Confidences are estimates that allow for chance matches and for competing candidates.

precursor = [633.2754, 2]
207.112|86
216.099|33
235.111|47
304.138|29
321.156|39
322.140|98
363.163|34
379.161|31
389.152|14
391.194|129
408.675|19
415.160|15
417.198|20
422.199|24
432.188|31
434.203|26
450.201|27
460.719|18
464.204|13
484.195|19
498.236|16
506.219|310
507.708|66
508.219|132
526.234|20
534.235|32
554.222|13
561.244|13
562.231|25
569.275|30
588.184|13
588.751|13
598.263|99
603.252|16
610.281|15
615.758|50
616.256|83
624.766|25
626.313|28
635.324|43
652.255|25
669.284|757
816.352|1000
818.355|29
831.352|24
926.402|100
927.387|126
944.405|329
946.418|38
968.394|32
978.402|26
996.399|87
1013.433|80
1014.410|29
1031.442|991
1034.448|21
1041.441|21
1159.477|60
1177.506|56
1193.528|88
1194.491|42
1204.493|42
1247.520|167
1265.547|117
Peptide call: AYSQFYDSER
ID confidence: firm
Modifications: none
Chemical formula: C56H76N14O20
Monoisotopic mass: 1264.5360 Da
Mass error: +0.2 ppm
Share of listed intensity explained: 75%
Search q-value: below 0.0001
Stretches of unproven order: S8-R10
Assigned peaks:
207.112	a2
216.099	internal-SQ
235.111	b2
322.140	b3
379.161	internal-YSQ
391.194	y3
408.675	y6(2+)
432.188	b4-H2O
450.201	b4
464.204	y7-NH3(2+)
506.219	y4
507.708	y8-NH3(2+)
554.222	internal-QFYD
588.751	y9-H2O(2+)
624.766	precursor-NH3(2+)
652.255	y5-NH3
669.284	y5
816.352	y6
926.402	y7-H2O
927.387	y7-NH3
944.405	y7
1013.433	y8-H2O
1014.410	y8-NH3
1031.442	y8
1194.491	y9
1265.547	precursor

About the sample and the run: This sample is of Flavobacterium johnsoniae origin. Protease used: trypsin. The measurements were made on timsTOF Pro.